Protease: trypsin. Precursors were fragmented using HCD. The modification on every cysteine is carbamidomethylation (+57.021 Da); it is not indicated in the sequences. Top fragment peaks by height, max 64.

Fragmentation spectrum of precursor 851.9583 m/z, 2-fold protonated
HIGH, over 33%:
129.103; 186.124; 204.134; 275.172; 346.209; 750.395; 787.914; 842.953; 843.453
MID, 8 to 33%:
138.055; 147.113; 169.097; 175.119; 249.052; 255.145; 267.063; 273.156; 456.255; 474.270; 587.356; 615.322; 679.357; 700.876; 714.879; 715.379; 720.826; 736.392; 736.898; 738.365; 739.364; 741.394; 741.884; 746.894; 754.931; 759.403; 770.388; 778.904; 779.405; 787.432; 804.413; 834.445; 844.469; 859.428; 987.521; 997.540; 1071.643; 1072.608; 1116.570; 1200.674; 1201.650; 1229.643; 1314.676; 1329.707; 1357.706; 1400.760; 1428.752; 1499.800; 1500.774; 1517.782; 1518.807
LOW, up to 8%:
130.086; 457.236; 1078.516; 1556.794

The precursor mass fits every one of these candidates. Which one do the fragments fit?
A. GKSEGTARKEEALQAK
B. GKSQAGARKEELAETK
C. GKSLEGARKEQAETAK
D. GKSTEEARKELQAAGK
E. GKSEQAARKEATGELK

GKSTEEARKELQAAGK, choice D.

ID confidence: very strong, 99%
Matched peaks: 129.103 y1-18; 130.086 y1-17; 147.113 y1; 169.097 b2-17; 186.124 b2; 204.134 y2; 255.145 b3-18; 273.156 b3; 275.172 y3; 346.209 y4; 457.236 y5-17; 474.270 y5; 587.356 y6; 615.322 b11^2+; 679.357 b12^2+; 714.879 b13^2+; 715.379 b13^2+ isotope; 741.394 b14-18^2+; 741.884 b14-17^2+; 750.395 b14^2+; 759.403 y14^2+; 770.388 b15-17^2+; 778.904 b15^2+; 779.405 b15^2+ isotope; 842.953 precursor-18^2+; 843.453 precursor-17^2+; 859.428 b8; 987.521 b9; 1071.643 y10; 1116.570 b10; 1200.674 y11; 1201.650 a11; 1229.643 b11; 1329.707 y12; 1357.706 b12; 1428.752 b13; 1499.800 b14; 1500.774 y14-17; 1517.782 y14; 1556.794 b15